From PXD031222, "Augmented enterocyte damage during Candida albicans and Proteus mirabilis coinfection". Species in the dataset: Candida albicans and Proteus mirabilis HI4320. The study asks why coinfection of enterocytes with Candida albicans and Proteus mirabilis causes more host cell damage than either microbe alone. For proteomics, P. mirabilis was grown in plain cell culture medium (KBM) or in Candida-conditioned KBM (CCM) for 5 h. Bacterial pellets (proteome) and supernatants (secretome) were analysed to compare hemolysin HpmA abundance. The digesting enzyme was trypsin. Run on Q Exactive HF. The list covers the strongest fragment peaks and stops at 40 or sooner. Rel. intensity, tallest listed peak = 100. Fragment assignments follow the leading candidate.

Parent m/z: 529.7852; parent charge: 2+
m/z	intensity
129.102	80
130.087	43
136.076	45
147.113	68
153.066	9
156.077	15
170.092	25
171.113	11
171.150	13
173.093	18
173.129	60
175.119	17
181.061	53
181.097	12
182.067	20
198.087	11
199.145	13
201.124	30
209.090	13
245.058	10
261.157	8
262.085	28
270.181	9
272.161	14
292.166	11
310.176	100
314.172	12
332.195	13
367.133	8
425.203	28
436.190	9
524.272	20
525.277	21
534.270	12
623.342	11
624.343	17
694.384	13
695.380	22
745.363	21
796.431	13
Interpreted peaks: 129.102: y1-H2O; 130.087: y1-NH3; 136.076: imm(Y); 147.113: y1; 173.129: a2; 201.124: b2; 292.166: y2-H2O; 310.176: y2; 534.270: y4; 745.363: y6
Best candidate: SLIPNHSYK 99%
Mods: none
Explained intensity: 49%
Bond coverage: 5 of 8
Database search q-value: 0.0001
Taxon: Proteus mirabilis
Precursor neutral mass: 1057.556 Da
Stretches of unproven order: S1-L2, P4-N5, H6-S7